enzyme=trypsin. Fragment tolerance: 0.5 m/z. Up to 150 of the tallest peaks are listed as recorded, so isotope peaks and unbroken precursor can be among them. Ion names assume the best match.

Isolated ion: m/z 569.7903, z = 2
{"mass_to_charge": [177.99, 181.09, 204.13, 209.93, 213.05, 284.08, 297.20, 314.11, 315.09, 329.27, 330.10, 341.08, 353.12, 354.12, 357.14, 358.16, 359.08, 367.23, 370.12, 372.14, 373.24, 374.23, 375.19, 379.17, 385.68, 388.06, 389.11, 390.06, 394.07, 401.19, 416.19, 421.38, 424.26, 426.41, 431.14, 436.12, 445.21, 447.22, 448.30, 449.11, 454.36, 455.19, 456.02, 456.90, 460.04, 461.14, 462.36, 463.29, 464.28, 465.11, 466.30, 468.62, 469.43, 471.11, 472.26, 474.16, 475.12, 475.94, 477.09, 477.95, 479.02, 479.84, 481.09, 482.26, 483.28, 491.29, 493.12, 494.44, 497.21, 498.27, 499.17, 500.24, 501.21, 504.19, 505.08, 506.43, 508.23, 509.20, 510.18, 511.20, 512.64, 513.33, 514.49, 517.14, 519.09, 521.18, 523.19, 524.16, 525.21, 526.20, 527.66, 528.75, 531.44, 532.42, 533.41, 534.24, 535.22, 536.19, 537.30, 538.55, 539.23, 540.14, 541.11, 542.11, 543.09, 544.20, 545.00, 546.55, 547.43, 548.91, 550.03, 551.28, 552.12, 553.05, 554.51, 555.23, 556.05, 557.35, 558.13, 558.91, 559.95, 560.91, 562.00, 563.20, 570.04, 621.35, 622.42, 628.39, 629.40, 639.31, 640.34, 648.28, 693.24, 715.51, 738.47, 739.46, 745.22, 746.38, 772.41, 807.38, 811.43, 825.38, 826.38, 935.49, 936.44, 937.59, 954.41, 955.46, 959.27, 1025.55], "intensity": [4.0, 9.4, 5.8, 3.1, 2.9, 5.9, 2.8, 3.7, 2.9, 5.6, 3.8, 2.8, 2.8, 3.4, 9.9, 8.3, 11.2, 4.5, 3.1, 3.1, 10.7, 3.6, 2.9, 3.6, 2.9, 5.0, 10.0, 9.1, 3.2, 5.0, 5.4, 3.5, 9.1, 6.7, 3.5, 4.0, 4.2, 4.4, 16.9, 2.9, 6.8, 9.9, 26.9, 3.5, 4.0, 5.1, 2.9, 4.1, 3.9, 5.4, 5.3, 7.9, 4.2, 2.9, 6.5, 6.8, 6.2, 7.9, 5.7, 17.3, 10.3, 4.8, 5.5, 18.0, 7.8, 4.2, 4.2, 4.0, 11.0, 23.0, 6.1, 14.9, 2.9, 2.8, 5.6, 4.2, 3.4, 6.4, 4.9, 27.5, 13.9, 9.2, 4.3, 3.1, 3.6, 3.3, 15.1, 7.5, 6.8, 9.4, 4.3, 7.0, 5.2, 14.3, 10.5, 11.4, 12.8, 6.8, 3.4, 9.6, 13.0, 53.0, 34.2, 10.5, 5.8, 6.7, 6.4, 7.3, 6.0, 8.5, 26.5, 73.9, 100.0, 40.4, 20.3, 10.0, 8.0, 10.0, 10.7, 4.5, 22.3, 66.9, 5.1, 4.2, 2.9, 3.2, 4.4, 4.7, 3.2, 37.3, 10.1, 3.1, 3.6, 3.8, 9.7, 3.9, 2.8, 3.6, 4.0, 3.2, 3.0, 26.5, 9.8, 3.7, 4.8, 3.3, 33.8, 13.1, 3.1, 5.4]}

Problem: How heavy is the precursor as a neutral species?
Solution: Neutral mass: 1137.566 Da; formula: (m/z − 1.00728) × 2.

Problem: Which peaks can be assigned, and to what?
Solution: 204.13: y2 | 367.23: y3 | 424.26: y4 | 511.20: y5 | 639.31: y6 | 738.47: y7 | 825.38: y8 | 954.41: y9 | 477.95: y9^2+ | 1025.55: y10 | 513.33: y10^2+ | 314.11: b3 | 401.19: b4 | 500.24: b5 | 628.39: b6 | 772.41: b8 | 935.49: b9 | 807.38: y8-H2O | 936.44: y9-H2O | 482.26: b5-H2O | 373.24: a4 | 560.91: precursor-H2O^2+ | 483.28: b5-H2O isotope | 501.21: b5 isotope | 640.34: y6 isotope | 739.46: y7 isotope | 826.38: y8 isotope | 937.59: y9-H2O isotope | 955.46: y9 isotope

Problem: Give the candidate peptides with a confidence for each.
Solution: LAESVQSGYGK
Match probability: 99%